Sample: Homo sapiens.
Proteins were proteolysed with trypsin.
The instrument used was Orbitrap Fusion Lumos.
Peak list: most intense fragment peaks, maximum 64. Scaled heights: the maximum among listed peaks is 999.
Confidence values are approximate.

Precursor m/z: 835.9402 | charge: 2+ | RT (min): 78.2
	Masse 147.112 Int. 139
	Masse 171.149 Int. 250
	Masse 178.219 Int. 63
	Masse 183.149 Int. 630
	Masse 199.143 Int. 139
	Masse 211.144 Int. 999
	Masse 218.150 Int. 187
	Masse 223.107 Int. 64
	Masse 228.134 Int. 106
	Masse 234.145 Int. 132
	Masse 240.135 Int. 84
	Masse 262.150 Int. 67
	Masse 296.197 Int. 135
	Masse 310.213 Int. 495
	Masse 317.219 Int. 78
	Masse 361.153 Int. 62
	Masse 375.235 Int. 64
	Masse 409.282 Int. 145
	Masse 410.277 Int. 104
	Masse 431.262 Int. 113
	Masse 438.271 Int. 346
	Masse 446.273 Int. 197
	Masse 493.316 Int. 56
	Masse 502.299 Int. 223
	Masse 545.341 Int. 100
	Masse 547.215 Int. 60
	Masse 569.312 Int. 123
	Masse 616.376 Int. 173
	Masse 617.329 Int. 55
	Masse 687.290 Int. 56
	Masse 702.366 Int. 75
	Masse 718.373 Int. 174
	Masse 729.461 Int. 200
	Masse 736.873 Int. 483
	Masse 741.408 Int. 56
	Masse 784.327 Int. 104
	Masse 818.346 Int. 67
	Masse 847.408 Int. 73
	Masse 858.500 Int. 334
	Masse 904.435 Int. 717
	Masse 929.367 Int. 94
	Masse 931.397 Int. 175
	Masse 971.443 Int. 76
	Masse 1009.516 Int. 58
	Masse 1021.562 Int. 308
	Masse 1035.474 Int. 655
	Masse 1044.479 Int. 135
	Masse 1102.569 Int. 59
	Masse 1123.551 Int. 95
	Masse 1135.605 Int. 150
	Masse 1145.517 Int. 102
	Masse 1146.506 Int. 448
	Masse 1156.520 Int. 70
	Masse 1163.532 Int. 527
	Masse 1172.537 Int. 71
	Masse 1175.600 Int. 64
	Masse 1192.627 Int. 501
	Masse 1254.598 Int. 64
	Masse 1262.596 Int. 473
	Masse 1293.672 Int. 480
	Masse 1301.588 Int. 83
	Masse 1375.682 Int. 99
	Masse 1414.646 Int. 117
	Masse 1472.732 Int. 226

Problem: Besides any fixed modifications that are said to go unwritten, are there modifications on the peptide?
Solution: None.

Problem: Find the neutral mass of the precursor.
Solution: First m/z − 1.00728, then × 2: 1669.866 Da.

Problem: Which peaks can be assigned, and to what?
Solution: internal PL at 211.144, y9 at 904.435, y10 at 1035.474, internal PL-CO at 183.149, y11 at 1163.532, internal VPL at 310.213, y14++ at 736.873, y12 at 1262.596, y11-NH3 at 1146.506, internal PLVQ at 438.271, a2 at 171.149, y14 at 1472.732, y5 at 502.299, y2 at 218.150, y7 at 718.373, b4 at 409.282, y1 at 147.112, b2 at 199.143, b3 at 296.197, internal PLVQM at 569.312, y4 at 431.262, internal VQ at 228.134, y11-H2O at 1145.517, y13 at 1375.682, y3 at 317.219, y8 at 847.408, y6 at 617.329

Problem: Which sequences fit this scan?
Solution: VVPLVQMGETDANVAK
Confidence in the match: 99%
Apparently also in the isolation window: YSQTGNYELAVALSR, charge 2, m/z 836.42; its peaks: y2 at 262.150, y3 at 375.235, y4 at 446.273, y5 at 545.341, y6 at 616.376, y7 at 729.461, y8 at 858.500, y9 at 1021.562, y10 at 1135.605, y11 at 1192.627, y12 at 1293.672